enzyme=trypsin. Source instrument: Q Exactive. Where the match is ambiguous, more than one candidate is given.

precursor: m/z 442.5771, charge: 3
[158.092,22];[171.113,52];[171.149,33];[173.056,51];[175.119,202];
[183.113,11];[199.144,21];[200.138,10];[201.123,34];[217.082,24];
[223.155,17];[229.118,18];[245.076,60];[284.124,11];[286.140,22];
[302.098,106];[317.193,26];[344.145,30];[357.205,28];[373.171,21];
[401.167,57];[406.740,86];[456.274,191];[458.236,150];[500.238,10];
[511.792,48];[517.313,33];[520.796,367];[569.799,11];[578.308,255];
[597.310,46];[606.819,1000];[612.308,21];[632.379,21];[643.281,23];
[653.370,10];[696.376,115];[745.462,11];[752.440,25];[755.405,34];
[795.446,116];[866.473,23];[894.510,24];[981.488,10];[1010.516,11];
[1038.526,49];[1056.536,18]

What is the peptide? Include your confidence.
1) LGDEVVVRPGER, 99%

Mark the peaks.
{"175.119": "y1+", "458.236": "y4+", "357.205": "y6++", "406.740": "y7++", "456.274": "y8++", "520.796": "y9++", "578.308": "y10++", "606.819": "y11++", "171.113": "b2+", "286.140": "b3+", "158.092": "y1-NH3+", "597.310": "y5-NH3+", "696.376": "y6-NH3+", "795.446": "y7-NH3+", "894.510": "y8-NH3+", "569.799": "y10-NH3++", "171.149": "int VV-CO", "173.056": "int GD", "199.144": "int VV", "201.123": "int EV-CO", "217.082": "int DE-CO", "229.118": "int EV", "245.076": "int DE", "284.124": "int PGE", "302.098": "int GDE", "344.145": "int DEV", "401.167": "int GDEV"}

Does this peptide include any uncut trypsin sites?
None present.

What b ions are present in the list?
b2 and b3.